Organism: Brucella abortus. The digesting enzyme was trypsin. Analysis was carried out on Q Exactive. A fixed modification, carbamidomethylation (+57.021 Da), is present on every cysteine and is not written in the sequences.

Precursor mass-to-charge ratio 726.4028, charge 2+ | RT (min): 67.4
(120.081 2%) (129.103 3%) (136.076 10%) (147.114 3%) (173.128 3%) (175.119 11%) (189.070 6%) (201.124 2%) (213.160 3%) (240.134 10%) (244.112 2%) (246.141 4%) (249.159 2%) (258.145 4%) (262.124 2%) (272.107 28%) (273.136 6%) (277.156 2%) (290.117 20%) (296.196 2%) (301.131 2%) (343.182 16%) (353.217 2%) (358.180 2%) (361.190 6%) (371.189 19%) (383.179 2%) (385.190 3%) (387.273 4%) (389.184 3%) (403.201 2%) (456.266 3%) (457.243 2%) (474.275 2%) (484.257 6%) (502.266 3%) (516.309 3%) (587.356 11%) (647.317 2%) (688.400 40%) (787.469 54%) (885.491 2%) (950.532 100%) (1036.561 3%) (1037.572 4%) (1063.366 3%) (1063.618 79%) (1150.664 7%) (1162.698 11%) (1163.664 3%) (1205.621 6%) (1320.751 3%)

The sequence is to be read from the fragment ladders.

The neutral mass is 1450.791 Da for the 2+ precursor at m/z 726.4028.

Reading from the C-terminal end, the y series starts at water plus a proton (19.018):
y1 175.119: +156.101 = R
y3 387.273: +212.154 = possibly L/I + V
y4 516.309: +129.036 = E
y5 587.356: +71.047 = A
y6 688.400: +101.044 = T
y7 787.469: +99.069 = V
y8 950.532: +163.063 = Y
y9 1063.618: +113.086 = L/I
y10 1162.698: +99.080 = V
y12 1320.751: +158.053 = possibly A + S, or G + T
Whole peptide (MH+) minus the last y ion: 131.05 = M

b series, reading in from the N-terminus, initial value a proton (1.007):
b2 189.070: +188.063 = possibly G + M, or S + T
b3 290.117: +101.047 = T
b4 389.184: +99.067 = V
b5 502.266: +113.082 = L/I

Across the two ladders, b 189.070 to the complement of y 1320.751: 57.02 = G

Putting the steps together: MGTVLYVTAE(212.154 Da)R. This is not a full sequence. L = Leu or Ile.

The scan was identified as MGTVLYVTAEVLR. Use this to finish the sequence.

VL weighs 212.152, for the gap of 212.154.
Calculated mass 1450.785 Da; observed 1450.791 Da.

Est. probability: 0.99
Fragment ions:
ion	m/z
y8	950.532
y9	1063.618
y7	787.469
y6	688.400
b3-H2O	272.107
b3	290.117
y10	1162.698
y5	587.356
y1	175.119
Imm-Y	136.076
GTV-H2O internal	240.134
b2	189.070
a4	361.190
b5-H2O	484.257
GTV internal	258.145
y3	387.273
b4	389.184
y12	1320.751
y4	516.309
VL internal	213.160
b5	502.266
TV-CO internal	173.128
LY internal	277.156
b6-H2O	647.317
a5	474.275
TV internal	201.124
a3	262.124
LY-CO internal	249.159